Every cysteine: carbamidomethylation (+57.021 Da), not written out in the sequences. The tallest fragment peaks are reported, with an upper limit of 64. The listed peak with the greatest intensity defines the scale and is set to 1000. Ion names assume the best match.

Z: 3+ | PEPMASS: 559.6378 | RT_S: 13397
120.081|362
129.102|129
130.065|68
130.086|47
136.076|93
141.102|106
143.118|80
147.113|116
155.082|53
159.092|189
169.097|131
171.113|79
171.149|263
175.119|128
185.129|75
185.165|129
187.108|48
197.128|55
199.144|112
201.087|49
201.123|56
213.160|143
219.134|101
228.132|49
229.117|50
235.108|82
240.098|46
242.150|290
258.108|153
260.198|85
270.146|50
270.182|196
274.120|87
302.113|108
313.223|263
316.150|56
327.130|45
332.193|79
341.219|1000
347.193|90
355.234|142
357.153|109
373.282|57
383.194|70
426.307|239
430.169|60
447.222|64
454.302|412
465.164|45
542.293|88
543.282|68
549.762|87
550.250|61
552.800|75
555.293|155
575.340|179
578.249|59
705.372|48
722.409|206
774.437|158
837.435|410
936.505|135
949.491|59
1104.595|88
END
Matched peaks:
| m/z | ion |
|---|---|
| 120.081 | imm F |
| 129.102 | y1-H2O |
| 130.086 | y1-NH3 |
| 147.113 | y1 |
| 159.092 | imm W |
| 171.149 | a2 |
| 199.144 | b2 |
| 260.198 | y2 |
| 270.146 | int(TPA) |
| 316.150 | int(SDL) |
| 373.282 | y3 |
| 383.194 | int(PAVD) |
| 465.164 | int(DFSD) |
| 552.800 | y10^2 |
| 555.293 | b5-H2O |
| 575.340 | y5 |
| 722.409 | y6 |
| 837.435 | y7 |
| 936.505 | y8 |
| 1104.595 | y10 |
Hits:
- VVWSTPAVDFSDLLK (prob. 90%)
Error: +5.6 ppm
Explained intensity: 34%
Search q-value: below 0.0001

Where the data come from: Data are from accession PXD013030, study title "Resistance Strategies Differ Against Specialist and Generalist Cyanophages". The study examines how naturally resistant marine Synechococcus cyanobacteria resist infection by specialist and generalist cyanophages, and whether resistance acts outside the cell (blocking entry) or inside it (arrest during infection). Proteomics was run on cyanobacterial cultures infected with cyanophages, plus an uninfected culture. The sample: organism: Synechococcus; treatment: cyanophage infection. Digestion protease: trypsin. Instrument used: Q Exactive. Fragmentation used: HCD.